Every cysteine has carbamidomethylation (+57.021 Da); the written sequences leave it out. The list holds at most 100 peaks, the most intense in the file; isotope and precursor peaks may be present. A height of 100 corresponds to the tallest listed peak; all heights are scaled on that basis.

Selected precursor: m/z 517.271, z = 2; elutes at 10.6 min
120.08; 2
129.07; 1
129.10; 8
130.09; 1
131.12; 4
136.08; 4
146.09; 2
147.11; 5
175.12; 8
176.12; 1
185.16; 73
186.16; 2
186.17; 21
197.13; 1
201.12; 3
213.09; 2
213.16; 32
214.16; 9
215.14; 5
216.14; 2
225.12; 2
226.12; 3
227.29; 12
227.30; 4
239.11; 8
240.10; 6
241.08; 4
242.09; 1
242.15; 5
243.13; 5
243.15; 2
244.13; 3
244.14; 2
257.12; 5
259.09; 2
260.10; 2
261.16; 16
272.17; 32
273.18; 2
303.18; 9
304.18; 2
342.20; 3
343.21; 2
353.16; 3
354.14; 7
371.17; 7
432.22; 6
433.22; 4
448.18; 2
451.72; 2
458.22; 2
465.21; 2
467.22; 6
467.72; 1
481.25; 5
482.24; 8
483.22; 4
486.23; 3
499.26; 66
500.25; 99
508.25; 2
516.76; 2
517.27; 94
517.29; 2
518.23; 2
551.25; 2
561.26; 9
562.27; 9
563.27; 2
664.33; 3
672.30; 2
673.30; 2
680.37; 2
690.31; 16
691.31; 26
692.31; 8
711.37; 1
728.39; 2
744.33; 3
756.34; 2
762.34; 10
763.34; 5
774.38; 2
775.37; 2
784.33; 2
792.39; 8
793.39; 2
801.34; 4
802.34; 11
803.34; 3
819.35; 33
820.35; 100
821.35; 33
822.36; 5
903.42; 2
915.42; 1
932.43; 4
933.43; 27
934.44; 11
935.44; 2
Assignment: LQQLQM[+15.9949]EK
How sure: fairly confident, 90%
Modified residues: oxidation on M6 | Calculated mass: 1032.5274 Da | Explained intensity: 14% | Bonds covered: 4 of 7 | Source protein: Transcriptional coactivator YAP1 (YAP1, P46937) | Measured neutral mass: 1032.527 Da | Residues the ladder does not order: L1-Q2, Q5-E7
Annotated peaks:
m/z 129.10: y1-H2O
m/z 130.09: y1-NH3
m/z 147.11: y1
m/z 225.12: b2-NH3
m/z 242.15: b2
m/z 451.72: y7-H2O++
m/z 517.27: p++
m/z 551.25: y4
m/z 664.33: y5
m/z 728.39: y6-CH4SO
m/z 774.38: y6-H2O
m/z 775.37: y6-NH3
m/z 792.39: y6
m/z 793.39: y6 M+1
m/z 903.42: y7-NH3
Probable co-eluting peptide: VLEEEEQR, 2+, precursor 516.25. Ions: y1 175.12, b2 213.16, y2 303.18, b3 342.20, y3 432.22, y4 561.26, y5 690.31, y6 819.35, y7 932.43

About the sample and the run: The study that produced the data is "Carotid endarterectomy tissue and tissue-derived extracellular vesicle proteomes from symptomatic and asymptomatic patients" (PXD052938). Biological source: Homo sapiens. The protease here was trypsin. Instrument used: Orbitrap Exploris 480. Fragmentation used: HCD.